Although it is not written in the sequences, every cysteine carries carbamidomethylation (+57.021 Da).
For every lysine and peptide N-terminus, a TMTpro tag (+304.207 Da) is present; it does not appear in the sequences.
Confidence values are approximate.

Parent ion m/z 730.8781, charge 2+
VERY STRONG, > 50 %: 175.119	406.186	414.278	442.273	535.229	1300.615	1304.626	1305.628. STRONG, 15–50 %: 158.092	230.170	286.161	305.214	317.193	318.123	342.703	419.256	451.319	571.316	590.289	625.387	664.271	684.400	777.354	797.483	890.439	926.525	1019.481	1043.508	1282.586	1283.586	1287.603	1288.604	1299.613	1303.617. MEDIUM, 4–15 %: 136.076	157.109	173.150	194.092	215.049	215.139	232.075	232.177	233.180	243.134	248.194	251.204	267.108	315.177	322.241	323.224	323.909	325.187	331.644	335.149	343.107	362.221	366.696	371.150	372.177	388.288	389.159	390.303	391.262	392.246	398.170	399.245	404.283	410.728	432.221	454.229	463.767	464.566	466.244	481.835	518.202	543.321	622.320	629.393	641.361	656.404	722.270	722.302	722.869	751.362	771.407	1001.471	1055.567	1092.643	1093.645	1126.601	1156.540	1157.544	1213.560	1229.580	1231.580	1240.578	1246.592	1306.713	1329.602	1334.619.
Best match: HELLEEACR
Reliability: very strong
Other candidates: none found
Modified residues: only the fixed ones
Molecular formula: C55[13C]7H102N16[15N]2O20S
Calculated mass: 1459.7414 Da
Precursor mass error: +0.2 ppm
Intensity explained: 41%
Bond coverage: 8 of 8
Residues whose order the peaks leave open: none
Assignments:
y1	175.119
y3	406.186
b1	442.273
y4	535.229
a1	414.278
b2	571.316
b3	684.400
cleaved tag	305.214
y7	890.439
y2-NH3	318.123
y1-NH3	158.092
y6	777.354
y8	1019.481
y5	664.271
b5	926.525
b4	797.483
y3-NH3	389.159
y4-NH3	518.202
b5++	463.767
y2	335.149
internal LEE	372.177
y8-H2O	1001.471
a3	656.404
b4++	399.245
a2	543.321
b6	1055.567
b7	1126.601
y1-H2O	157.109

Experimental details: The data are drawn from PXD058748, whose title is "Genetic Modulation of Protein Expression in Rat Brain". The sample was taken from Rattus norvegicus. Peptides were produced with trypsin as the protease. Instrument: Orbitrap Fusion; fragmentation: HCD.